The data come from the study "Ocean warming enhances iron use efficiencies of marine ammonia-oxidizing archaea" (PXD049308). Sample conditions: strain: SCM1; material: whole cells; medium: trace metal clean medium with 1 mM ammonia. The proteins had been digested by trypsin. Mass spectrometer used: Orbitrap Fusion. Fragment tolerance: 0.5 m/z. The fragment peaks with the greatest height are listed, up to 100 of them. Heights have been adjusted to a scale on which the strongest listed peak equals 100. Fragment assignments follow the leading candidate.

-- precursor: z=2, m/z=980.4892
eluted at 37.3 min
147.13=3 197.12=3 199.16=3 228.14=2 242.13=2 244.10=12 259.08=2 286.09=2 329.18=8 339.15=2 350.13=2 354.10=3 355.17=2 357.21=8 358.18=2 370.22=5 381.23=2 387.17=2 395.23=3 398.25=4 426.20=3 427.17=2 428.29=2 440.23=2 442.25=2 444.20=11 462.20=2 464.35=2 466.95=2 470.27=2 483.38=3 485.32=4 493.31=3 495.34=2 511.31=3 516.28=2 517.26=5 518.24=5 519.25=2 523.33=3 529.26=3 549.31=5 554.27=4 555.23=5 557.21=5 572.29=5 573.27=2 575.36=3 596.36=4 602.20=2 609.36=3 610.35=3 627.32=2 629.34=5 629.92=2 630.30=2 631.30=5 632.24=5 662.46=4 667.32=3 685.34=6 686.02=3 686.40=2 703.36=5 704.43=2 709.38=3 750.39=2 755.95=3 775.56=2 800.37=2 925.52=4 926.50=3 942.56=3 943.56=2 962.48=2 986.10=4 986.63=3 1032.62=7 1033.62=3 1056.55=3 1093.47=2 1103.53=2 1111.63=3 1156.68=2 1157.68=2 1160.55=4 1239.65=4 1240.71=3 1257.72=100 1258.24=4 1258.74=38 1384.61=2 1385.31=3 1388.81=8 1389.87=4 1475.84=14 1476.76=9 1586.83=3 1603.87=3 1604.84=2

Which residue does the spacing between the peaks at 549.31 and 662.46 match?
The separation is 113.15, consistent with leucine or isoleucine (L/I) at residue mass 113.08.

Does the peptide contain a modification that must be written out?
No, none to report.

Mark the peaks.
147.13  y_1 +K
549.31  y_5
662.46  y_6 +L
775.56  y_7 +I
1032.62  y_10 +GAE
1257.72  y_13 +PGA
629.34  y_13(2+)
1388.81  y_14 +M
1475.84  y_15 +S
1603.87  y_16 +Q
244.10  b_3 +DAG
357.21  b_4 +L
485.32  b_5 +Q
572.29  b_6 +S
703.36  b_7 +M
800.37  b_8 +P
1056.55  b_12
1239.65  y_13-H2O
1586.83  y_16-NH3
339.15  b_4-H2O
554.27  b_6-H2O
555.23  b_6-NH3
685.34  b_7-H2O
329.18  a_4
358.18  b_4+i
573.27  b_6+i
704.43  b_7+i
1033.62  y_10+i
1389.87  y_14+i
1476.76  y_15+i
1604.84  y_16+i

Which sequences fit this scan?
* DAGLQSMPGAGAEILTDSVK, probability 99%

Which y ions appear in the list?
y1, y5, y6, y7, y10, y13, y14, y15 and y16.

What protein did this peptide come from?
Cyclic dehypoxanthine futalosine synthase (mqnC, A9A237), residues 174 to 193.